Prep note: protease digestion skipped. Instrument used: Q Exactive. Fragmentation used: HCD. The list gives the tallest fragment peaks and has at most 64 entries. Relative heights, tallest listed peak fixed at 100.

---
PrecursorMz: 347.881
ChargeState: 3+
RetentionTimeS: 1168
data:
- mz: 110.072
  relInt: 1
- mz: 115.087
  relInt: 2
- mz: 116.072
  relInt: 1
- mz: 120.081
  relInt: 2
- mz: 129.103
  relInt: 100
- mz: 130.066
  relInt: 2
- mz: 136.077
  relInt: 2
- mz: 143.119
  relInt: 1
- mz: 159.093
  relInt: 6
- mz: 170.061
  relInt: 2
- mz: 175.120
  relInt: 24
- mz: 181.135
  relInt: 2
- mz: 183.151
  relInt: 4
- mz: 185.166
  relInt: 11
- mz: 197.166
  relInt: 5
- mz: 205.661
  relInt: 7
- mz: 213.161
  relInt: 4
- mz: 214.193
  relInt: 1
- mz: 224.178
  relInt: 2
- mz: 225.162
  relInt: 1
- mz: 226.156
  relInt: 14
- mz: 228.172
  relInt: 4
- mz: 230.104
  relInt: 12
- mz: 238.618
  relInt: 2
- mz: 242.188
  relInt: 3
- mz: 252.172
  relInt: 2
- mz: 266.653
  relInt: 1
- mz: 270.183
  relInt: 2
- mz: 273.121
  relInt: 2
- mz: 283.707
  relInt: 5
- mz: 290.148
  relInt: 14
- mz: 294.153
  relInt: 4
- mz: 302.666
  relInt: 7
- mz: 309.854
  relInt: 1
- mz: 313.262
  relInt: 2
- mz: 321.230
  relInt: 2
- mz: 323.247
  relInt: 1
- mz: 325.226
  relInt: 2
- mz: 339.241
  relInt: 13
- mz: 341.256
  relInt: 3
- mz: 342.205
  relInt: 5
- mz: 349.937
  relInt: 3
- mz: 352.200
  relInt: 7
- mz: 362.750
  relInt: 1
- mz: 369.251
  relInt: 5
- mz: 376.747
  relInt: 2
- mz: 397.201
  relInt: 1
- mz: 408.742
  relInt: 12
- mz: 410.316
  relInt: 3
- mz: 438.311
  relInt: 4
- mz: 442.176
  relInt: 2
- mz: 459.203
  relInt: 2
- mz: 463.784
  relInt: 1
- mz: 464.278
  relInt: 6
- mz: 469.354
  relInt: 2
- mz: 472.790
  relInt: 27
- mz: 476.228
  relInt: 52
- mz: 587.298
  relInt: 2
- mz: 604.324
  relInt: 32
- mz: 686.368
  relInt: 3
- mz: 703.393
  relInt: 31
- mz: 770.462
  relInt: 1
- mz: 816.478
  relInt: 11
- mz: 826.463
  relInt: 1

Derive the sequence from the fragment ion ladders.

The precursor ion at m/z 347.881 carries charge 3+, so its neutral mass is 1040.621 Da.

y ladder as read from the C-terminus, with water plus a proton (19.018) as the base:
y1 175.120: +156.102 = R
y2 290.148: +115.028 = D
y3 476.228: +186.080 = W
y4 604.324: +128.096 = K
y5 703.393: +99.069 = V
y6 816.478: +113.085 = L/I
The whole peptide (MH+) lies 225.15 above the last y ion, matching a gap, perhaps K + P

b fragments, read from the N-terminus, starting with one proton (1.007):
b2 226.156: +225.149 = a gap, perhaps K + P
b3 339.241: +113.085 = L/I
b4 438.311: +99.070 = V

Partial sequence: [gap 225.149]LVKWDR. Mass does not tell L from I, so L stands for either.

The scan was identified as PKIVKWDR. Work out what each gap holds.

- PK: calculated 225.148, observed 225.149
The whole peptide comes to 1040.613 Da, against 1040.621 measured.

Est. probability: 0.99
Identified fragments: [(159.093, "W immonium"), (175.120, "y(1)"), (185.166, "IV-CO internal"), (213.161, "IV internal"), (214.193, "KI-CO internal"), (226.156, "b(2)"), (228.172, "VK internal"), (230.104, "y(3)-NH3++"), (238.618, "y(3)++"), (242.188, "KI internal"), (273.121, "y(2)-NH3"), (283.707, "b(5)++"), (290.148, "y(2)"), (294.153, "y(4)-NH3++"), (302.666, "y(4)++"), (321.230, "b(3)-H2O"), (339.241, "b(3)"), (341.256, "KIV internal"), (342.205, "precursor-NH3+++"), (352.200, "y(5)++"), (376.747, "b(6)++"), (408.742, "y(6)++"), (410.316, "a(4)"), (438.311, "b(4)"), (459.203, "y(3)-NH3"), (463.784, "y(7)-H2O++"), (464.278, "y(7)-NH3++"), (469.354, "KIVK internal"), (472.790, "y(7)++"), (476.228, "y(3)"), (587.298, "y(4)-NH3"), (604.324, "y(4)"), (686.368, "y(5)-NH3"), (703.393, "y(5)"), (816.478, "y(6)")]